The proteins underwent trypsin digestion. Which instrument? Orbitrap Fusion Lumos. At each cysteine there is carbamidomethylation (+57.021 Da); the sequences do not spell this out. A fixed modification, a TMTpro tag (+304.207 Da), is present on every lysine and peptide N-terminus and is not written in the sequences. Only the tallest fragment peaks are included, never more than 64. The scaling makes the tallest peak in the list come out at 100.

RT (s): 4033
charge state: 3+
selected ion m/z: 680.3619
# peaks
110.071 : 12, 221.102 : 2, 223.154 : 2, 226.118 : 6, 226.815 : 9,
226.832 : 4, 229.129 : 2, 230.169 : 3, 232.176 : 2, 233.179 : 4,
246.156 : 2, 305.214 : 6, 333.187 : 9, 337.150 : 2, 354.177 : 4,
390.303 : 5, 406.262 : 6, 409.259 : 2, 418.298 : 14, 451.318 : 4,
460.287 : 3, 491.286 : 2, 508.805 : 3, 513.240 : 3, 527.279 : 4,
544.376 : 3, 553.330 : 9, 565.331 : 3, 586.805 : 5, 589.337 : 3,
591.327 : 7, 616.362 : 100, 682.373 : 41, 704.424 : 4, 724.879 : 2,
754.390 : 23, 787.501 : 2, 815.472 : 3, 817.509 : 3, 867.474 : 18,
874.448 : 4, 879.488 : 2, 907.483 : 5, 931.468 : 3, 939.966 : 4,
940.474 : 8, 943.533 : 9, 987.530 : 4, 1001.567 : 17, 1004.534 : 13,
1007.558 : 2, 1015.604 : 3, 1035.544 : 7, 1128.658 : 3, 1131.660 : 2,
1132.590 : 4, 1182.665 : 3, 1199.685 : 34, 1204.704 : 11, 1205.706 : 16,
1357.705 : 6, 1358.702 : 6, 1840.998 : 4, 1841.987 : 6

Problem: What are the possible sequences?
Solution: TFEPQQHLYMTLAR
Assignment confidence: 0.99

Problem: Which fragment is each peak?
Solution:
110.071  imm H
229.129  y2-NH3
246.156  y2
305.214  whole tag
354.177  internal PQQ
406.262  b1
460.287  y4
553.330  b2
586.805  b7++
591.327  y5
682.373  b3
724.879  b9++
754.390  y6
867.474  y7
879.488  a5
907.483  b5
1004.534  y8
1035.544  b6
1132.590  y9
1357.705  y11
1358.702  y11 isotope
Another precursor seems to contribute: IQSAIQAVAR, charge 2, m/z 680.92; its peaks: b4 704.424, y8 815.472, b5 817.509, y9 943.533